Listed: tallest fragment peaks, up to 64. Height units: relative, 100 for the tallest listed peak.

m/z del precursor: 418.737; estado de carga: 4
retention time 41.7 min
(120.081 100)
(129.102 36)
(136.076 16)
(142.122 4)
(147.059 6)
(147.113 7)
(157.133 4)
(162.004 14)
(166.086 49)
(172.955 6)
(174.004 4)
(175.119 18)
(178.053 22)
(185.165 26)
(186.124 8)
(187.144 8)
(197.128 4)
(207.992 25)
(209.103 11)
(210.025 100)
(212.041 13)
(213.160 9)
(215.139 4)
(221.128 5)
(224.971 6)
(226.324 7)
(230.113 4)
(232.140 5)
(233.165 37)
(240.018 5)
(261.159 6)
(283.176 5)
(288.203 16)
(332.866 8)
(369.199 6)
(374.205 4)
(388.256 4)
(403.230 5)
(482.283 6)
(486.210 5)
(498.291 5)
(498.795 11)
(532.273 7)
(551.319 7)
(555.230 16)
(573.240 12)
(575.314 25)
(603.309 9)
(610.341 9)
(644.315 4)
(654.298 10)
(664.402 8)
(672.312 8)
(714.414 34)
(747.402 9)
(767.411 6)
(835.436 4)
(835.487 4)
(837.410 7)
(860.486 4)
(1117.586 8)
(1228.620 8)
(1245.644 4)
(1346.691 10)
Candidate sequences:
- LVLTQEQLHQLHGR: high
Theoretical neutral mass: 1670.9216 Da; Intensity explained: 15%; Backbone bonds with an ion: 11 of 13; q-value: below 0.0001; Neutral mass: 1670.919 Da; Stretches of unproven order: L1-V2, E6-Q7
Assignments:
175.12,y1
185.17,a2
213.16,b2
232.14,y2
369.20,y3
374.21,y6++
482.28,y4
610.34,y5
747.40,y6
860.49,y7
1117.59,y9
1228.62,y10-NH3
1245.64,y10
1346.69,y11

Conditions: Species: Rattus norvegicus. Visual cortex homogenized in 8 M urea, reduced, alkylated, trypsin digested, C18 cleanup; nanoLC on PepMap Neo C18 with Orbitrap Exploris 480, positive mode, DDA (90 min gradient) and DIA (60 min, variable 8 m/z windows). The digesting enzyme was trypsin. The data come from Orbitrap Exploris 480.